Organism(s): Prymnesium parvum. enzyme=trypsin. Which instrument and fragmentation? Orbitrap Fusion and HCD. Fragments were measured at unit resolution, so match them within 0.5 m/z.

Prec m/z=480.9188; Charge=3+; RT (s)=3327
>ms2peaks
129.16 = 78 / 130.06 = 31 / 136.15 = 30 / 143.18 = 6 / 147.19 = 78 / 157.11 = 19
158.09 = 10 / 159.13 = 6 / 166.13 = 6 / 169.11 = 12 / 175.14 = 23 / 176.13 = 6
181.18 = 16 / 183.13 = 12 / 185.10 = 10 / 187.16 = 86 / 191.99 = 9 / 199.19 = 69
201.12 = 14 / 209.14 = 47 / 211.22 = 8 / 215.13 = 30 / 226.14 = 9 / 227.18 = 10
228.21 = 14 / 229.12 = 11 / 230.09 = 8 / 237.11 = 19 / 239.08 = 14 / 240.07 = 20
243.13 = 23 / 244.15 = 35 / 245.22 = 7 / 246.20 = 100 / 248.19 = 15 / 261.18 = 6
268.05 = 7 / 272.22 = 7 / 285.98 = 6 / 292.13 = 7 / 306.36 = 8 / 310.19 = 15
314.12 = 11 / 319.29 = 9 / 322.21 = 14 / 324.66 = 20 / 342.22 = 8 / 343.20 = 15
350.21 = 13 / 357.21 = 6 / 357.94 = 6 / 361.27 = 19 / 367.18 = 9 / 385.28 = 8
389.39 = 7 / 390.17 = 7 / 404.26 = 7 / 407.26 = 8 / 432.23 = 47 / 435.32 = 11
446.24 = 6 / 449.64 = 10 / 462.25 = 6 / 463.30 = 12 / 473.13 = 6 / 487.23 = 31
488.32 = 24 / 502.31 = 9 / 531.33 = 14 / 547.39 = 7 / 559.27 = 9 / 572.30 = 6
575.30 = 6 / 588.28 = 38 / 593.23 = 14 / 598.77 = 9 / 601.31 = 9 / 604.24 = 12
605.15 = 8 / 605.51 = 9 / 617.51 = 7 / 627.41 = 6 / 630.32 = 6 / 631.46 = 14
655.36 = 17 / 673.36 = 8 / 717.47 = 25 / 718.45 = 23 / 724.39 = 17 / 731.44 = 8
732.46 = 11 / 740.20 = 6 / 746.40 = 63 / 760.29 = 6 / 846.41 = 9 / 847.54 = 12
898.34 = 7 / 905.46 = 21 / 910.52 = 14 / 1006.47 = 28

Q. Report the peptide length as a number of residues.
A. Residue count: 14.

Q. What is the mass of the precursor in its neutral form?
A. 1439.735 Da; that is (m/z − 1.00728) times 3.

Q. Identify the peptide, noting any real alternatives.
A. LLAHTGMEGVADVK [almost certain]

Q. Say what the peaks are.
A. 246.20: y(2), 147.19: y(1), 129.16: y(1)-H2O, 199.19: a(2), 432.23: y(4), 209.14: b(2)-H2O, 588.28: y(6), 1006.47: y(10), 717.47: y(7), 905.46: y(9), 361.27: y(3), 724.39: b(7), 181.18: y(3)++, 343.20: y(3)-H2O, 531.33: y(5), 228.21: y(2)-H2O, 910.52: b(9), 435.32: b(4), 227.18: b(2), 598.77: b(12)++ or y(12)-H2O++, 407.26: a(4), 575.30: b(6)-H2O, 572.30: y(11)++